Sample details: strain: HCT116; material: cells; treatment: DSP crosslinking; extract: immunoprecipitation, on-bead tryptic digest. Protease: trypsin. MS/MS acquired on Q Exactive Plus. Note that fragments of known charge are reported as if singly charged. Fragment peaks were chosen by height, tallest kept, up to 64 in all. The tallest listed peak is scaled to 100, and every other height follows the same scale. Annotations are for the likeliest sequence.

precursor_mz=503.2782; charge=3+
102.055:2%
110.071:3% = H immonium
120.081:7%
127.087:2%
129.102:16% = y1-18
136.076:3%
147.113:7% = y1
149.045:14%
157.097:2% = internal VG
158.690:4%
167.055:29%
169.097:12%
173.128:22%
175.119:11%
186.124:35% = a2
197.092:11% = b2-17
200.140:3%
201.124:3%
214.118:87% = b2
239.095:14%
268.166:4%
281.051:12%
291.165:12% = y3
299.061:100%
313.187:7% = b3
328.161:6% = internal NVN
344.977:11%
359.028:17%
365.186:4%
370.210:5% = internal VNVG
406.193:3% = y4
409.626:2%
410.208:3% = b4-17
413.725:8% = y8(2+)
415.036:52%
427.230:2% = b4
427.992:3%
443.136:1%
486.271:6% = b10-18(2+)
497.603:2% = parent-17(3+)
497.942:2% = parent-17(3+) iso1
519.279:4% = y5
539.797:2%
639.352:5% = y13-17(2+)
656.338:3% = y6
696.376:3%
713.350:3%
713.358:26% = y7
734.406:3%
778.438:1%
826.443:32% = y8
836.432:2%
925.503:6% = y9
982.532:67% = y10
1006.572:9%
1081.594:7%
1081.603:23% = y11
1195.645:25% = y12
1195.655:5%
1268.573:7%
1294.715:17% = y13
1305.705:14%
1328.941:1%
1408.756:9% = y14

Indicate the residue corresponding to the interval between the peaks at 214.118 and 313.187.
Gap: 99.069 | Match: valine (V) | Residue mass: 99.068

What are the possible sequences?
VNVNVGVLGHIDSGK
Confidence: very strong, 99%

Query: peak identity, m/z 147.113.
m/z: 147.113 | Ion: y1 | Description: the last residue (K), charge 1+

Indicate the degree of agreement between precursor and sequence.
Against the calculated m/z of 503.2791, the error is -1.8 ppm.

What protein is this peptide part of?
Selenocysteine-specific elongation factor (EEFSEC, P57772), residues 6 to 20.